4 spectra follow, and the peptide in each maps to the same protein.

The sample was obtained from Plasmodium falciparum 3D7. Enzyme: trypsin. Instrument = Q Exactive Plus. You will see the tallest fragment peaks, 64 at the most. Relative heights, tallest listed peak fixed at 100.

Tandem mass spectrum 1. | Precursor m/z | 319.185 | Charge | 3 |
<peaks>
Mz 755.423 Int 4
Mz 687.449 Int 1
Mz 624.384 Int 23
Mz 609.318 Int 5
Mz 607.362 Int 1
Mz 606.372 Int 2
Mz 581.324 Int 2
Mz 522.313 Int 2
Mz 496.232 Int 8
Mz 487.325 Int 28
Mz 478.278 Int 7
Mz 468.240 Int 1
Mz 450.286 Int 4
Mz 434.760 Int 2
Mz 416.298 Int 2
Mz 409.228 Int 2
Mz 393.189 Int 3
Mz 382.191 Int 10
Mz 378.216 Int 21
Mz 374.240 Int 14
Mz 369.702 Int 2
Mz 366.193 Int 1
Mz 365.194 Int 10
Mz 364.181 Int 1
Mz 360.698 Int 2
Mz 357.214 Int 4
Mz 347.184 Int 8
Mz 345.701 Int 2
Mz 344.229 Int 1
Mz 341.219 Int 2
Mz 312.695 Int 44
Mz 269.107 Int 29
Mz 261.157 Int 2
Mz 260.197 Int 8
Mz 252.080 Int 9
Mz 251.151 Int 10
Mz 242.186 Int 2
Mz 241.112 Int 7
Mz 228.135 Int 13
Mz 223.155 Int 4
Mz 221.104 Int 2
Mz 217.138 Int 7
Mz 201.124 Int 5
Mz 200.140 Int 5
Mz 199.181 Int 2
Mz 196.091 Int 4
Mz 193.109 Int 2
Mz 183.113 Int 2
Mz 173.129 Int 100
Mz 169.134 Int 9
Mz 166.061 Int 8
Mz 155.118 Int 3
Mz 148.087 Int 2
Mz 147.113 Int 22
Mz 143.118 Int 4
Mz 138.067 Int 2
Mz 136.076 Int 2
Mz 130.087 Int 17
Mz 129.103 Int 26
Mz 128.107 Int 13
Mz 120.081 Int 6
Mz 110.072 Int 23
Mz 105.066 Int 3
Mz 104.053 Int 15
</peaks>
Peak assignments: {"104.053": "imm M", "110.072": "imm H", "129.103": "y1-H2O+", "130.087": "y1-NH3+", "147.113": "y1+", "173.129": "a2+", "183.113": "b2-H2O+", "200.140": "internal-LN-CO", "201.124": "b2+", "223.155": "internal-HL-CO", "228.135": "internal-LN", "241.112": "internal-MH-CO", "242.186": "y2-H2O+", "251.151": "internal-HL", "260.197": "y2+", "269.107": "internal-MH", "312.695": "y5++", "341.219": "internal-LNI", "357.214": "y3-NH3+", "365.194": "internal-HLN", "369.702": "y6-NH3++", "374.240": "y3+", "378.216": "y6++", "382.191": "internal-IMH", "434.760": "y7++", "478.278": "internal-HLNI", "487.325": "y4+", "496.232": "internal-MHLN", "607.362": "y5-NH3+", "624.384": "y5+", "755.423": "y6+"}
Best match: SIMHLNIK
Match probability: 99%

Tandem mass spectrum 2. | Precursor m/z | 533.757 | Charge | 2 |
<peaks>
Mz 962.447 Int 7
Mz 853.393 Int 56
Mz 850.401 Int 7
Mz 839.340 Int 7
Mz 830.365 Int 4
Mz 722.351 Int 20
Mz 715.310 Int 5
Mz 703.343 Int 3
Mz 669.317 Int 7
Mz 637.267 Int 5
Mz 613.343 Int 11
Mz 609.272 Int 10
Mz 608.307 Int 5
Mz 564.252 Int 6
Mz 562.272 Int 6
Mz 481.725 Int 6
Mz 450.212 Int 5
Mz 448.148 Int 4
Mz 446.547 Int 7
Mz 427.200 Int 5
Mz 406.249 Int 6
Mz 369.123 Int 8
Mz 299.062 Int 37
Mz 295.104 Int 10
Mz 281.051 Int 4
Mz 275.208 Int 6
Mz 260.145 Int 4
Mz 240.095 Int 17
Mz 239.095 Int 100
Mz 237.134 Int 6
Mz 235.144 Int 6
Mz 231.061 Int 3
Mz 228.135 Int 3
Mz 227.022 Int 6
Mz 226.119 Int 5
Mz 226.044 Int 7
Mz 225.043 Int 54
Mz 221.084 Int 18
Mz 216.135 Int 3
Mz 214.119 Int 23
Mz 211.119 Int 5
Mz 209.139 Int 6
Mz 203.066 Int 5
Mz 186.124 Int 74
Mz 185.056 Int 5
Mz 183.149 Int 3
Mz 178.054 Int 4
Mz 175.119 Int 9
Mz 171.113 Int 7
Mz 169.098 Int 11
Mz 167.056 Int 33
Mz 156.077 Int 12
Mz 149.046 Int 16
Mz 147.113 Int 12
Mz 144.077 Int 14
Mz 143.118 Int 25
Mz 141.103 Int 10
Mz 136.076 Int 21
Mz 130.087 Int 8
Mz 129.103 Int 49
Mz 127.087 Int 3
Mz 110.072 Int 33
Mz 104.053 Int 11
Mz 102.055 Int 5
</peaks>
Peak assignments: {"104.053": "imm M", "129.103": "y1-H2O+", "130.087": "y1-NH3+", "147.113": "y1+", "186.124": "a2+", "214.119": "b2+", "275.208": "y2+", "406.249": "y3+", "427.200": "y7++", "448.148": "internal-MNSD", "608.307": "y5+", "722.351": "y6+", "853.393": "y7+"}
Best match: NVMNSDMKK
Match probability: 99%

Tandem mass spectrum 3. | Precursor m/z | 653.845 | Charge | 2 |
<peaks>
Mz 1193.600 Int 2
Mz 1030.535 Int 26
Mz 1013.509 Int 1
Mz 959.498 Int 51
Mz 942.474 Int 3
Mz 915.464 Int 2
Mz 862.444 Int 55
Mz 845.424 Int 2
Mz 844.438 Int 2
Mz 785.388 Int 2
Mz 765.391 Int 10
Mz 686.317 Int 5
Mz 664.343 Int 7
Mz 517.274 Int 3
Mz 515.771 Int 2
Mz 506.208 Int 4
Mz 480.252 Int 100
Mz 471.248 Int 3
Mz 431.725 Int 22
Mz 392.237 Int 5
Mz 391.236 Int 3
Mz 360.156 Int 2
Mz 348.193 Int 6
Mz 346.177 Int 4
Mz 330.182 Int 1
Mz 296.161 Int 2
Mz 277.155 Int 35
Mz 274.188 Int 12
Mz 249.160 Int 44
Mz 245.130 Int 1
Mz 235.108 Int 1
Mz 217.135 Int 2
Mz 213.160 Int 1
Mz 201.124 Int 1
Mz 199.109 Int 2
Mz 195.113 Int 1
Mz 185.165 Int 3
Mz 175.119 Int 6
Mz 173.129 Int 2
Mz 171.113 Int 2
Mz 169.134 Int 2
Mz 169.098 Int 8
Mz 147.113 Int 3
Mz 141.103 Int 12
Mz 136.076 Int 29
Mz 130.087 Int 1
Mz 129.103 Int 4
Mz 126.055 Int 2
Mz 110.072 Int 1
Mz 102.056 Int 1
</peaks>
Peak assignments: {"102.056": "imm E", "136.076": "imm Y", "141.103": "internal-AP-CO", "169.098": "internal-AP", "171.113": "internal-PT-CO", "175.119": "y1+", "195.113": "internal-PP", "199.109": "internal-PT", "235.108": "internal-YA", "249.160": "a2+", "274.188": "y2+", "277.155": "b2+", "296.161": "internal-PPT", "330.182": "b3-H2O+", "346.177": "internal-PTF", "348.193": "b3+", "431.725": "y7++", "471.248": "y8-H2O++", "480.252": "y8++", "515.771": "y9++", "517.274": "y4+", "664.343": "y5+", "686.317": "internal-PPTFNE", "765.391": "y6+", "844.438": "y7-H2O+", "845.424": "y7-NH3+", "862.444": "y7+", "942.474": "y8-NH3+", "959.498": "y8+", "1013.509": "y9-NH3+", "1030.535": "y9+", "1193.600": "y10+"}
Best match: LYAPPTFNEVR
Match probability: 99%

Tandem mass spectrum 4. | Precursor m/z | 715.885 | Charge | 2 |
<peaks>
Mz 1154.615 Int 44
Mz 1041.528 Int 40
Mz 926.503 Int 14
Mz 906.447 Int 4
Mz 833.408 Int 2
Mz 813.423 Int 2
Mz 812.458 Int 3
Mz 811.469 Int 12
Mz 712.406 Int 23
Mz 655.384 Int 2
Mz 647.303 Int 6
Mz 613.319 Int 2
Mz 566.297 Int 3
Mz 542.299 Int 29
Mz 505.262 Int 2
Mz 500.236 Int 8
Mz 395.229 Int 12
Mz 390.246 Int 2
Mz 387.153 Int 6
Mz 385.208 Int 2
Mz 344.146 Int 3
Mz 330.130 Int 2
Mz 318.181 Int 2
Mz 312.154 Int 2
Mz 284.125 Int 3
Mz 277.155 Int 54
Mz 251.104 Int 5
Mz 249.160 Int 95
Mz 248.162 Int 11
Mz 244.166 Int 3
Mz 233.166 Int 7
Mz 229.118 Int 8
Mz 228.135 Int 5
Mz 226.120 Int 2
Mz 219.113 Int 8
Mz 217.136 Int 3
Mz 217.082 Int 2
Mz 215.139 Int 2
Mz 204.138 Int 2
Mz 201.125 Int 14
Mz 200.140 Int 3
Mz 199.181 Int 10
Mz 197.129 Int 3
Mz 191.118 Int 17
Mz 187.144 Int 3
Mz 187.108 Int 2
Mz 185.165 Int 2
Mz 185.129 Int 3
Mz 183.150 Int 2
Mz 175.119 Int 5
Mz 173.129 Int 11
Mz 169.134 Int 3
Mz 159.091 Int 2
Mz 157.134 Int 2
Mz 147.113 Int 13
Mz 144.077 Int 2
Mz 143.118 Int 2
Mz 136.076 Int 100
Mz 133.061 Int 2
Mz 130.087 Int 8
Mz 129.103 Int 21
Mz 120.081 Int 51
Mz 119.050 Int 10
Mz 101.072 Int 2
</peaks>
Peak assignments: {"120.081": "imm F", "129.103": "y1-H2O+", "130.087": "y1-NH3+", "136.076": "imm Y", "147.113": "y1+", "201.125": "internal-ID-CO", "229.118": "internal-ID", "248.162": "y2+", "249.160": "a2+", "277.155": "b2+", "318.181": "internal-GIF", "330.130": "internal-DDV", "344.146": "internal-IDD", "385.208": "internal-DVGI", "387.153": "internal-DDVG", "395.229": "y3+", "505.262": "b4+", "542.299": "y4+", "655.384": "y5+", "712.406": "y6+", "811.469": "y7+", "926.503": "y8+", "1041.528": "y9+", "1154.615": "y10+"}
Best match: YLIDDVGIFFTK
Match probability: 99%

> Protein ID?
IMP-specific 5'-nucleotidase 1 (ISN1, A0A144A134).

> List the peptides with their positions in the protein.
NVMNSDMKK (34-42), YLIDDVGIFFTK (108-119), LYAPPTFNEVR (139-149), SIMHLNIK (426-433).

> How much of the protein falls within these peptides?
A total of 40 of 444 residues (9%).